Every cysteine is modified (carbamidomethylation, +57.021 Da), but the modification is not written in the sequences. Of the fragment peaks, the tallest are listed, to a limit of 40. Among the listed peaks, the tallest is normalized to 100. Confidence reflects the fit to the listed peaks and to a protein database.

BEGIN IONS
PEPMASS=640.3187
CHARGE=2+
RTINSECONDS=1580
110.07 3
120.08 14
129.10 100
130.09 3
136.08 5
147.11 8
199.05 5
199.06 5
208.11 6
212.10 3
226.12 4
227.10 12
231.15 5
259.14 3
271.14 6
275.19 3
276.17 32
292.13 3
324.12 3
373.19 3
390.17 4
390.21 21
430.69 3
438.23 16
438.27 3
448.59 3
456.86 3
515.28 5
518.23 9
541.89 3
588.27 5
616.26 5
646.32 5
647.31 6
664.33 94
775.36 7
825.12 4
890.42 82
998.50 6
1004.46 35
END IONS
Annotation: 147.11 [y1], 438.23 [y3], 664.33 [y5], 890.42 [y7], 1004.46 [y8], 276.17 [b2], 390.21 [b3], 129.10 [y1-H2O], 130.09 [y1-NH3], 646.32 [y5-H2O], 647.31 [y5-NH3], 775.36 [y6-H2O], 259.14 [b2-NH3], 373.19 [b3-NH3], 212.10 [int NP], 227.10 [int PE], 292.13 [int YQ], 390.17 [int PEY], 518.23 [int PEYQ], 616.26 [int PEPEY], 120.08 [imm F], 136.08 [imm Y]
Candidate: FKNPEPEYQK
Confidence: 0.99
Lower-ranked matches: none in contention
Modifications: none
Elemental formula: C59H86N14O18
Calculated mass: 1278.6245 Da
Precursor error: -1.3 ppm
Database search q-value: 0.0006
Source protein: Hsp90 chaperone protein kinase-targeting subunit (G4LZY4)
Protein positions: 247-256
Taxon: Schistosoma mansoni
Measured neutral mass: 1278.623 Da
Residues whose order the peaks leave open: F1-K2, P4-E5, P6-E7, Y8-Q9

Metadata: The sample was taken from Schistosoma mansoni. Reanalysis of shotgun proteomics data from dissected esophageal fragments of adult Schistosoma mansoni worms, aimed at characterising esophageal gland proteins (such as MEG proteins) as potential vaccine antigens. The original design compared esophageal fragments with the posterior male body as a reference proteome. Sample conditions: material: esophageal fragment of adult worm; time: adult, 45 days after mouse infection. Digest: trypsin. Mass spectrometer used: Q Exactive HF.